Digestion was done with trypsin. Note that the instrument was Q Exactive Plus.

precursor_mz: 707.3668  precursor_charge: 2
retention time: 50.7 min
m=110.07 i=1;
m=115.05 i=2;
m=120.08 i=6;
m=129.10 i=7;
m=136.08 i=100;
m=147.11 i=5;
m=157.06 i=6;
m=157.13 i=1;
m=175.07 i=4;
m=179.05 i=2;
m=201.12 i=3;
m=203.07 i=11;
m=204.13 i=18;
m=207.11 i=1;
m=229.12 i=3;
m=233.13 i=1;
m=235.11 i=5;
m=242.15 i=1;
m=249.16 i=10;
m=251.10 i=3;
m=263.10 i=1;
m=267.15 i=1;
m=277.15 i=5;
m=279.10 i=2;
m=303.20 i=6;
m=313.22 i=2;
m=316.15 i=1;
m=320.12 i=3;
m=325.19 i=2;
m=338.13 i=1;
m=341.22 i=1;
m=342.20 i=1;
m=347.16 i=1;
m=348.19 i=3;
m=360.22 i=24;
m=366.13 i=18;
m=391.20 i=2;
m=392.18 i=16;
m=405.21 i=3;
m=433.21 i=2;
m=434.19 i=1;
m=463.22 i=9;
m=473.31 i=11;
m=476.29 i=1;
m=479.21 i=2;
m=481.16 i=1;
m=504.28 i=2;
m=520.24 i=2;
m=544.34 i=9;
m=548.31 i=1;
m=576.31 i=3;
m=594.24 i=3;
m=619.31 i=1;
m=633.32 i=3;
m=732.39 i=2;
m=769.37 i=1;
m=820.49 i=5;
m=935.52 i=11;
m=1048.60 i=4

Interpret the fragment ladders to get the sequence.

In neutral form, the 2+ precursor at m/z 707.3668 has a mass of 1412.719 Da.

Reading the y ions from the C-terminus, with water plus a proton (19.018) as the start:
y1 147.11: +128.09 = K
y2 204.13: +57.02 = G
y3 303.20: +99.07 = V
y4 360.22: +57.02 = G
y5 473.31: +113.09 = L/I
y6 544.34: +71.03 = A
y8 820.49: +276.15 = a gap that fits L/I + Y (order open)
y9 935.52: +115.03 = D
y10 1048.60: +113.08 = L/I
Delta (MH+ - last y): 365.13 = an open gap

b series | from N-terminus | start H+ (1.007):
b2 203.07: +202.06 = a gap that fits A + M, or D + S (order open)
b3 366.13: +163.06 = Y
b4 479.21: +113.08 = L/I
b5 594.24: +115.03 = D

Result: [gap 202.06]YLD[gap 276.15]ALGVGK, incomplete where a mass is shown. Any L could be I.

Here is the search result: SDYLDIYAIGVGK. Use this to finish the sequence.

202.06 = SD (calculated 202.059)
276.15 = IY (calculated 276.147)
Peptide mass: 1412.719 Da (calculated).

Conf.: secure, 99%
Peak labels: imm Y 136.08 | y4 360.22 | y2 204.13 | b3 366.13 | int DYL 392.18 | y9 935.52 | y5 473.31 | b2 203.07 | int YL-CO 249.16 | int DIYA 463.22 | y6 544.34 | y1-H2O 129.10 | y3 303.20 | int YL 277.15 | y1 147.11 | int YA 235.11 | y8 820.49 | a2 175.07 | y10 1048.60 | int LD 229.12 | int IYA 348.19 | int LD-CO 201.12 | int YAIG 405.21 | int DY-CO 251.10 | b5 594.24 | b4 479.21 | int DY 279.10 | int AIG 242.15 | int LDI 342.20 | a3 338.13 | int YA-CO 207.11 | int AIGV 341.22